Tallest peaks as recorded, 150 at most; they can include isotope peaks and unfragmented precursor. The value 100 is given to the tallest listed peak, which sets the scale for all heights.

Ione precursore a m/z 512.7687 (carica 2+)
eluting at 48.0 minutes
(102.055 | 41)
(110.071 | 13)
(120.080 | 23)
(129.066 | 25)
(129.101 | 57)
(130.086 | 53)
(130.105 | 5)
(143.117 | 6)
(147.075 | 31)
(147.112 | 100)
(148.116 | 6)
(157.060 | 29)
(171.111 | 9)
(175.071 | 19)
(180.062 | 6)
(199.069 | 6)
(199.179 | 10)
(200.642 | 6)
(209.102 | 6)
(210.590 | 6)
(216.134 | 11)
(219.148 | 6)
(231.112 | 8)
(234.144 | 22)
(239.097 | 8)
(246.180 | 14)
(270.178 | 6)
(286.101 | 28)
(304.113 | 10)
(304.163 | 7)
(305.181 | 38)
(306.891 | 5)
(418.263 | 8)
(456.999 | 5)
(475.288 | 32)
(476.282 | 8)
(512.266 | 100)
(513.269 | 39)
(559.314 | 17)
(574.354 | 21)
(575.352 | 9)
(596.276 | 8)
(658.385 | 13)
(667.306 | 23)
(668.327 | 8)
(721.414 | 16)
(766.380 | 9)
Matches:
- SSEFVGIASK (0.99)
Molecular formula: C45H73N11O16; Mass error: -0.8 ppm; Backbone bonds with an ion: 8 of 9; Measured neutral mass: 1023.523 Da
Annotated peaks: {"147.11": "y1", "234.14": "y2", "305.18": "y3", "418.26": "y4", "475.29": "y5", "574.35": "y6", "721.41": "y7", "175.07": "b2", "304.11": "b3", "129.10": "y1-H2O", "130.09": "y1-NH3", "216.13": "y2-H2O", "157.06": "b2-H2O", "286.10": "b3-H2O", "147.08": "a2", "143.12": "int(GI-CO)", "171.11": "int(GI)", "270.18": "int(VGI)", "304.16": "int(FVG)", "102.06": "imm(E)", "120.08": "imm(F)", "130.11": "y1-H2O+i", "148.12": "y1+i", "575.35": "y6+i"}

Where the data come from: Proteins were proteolysed with trypsin. Instrument: Q Exactive, HCD.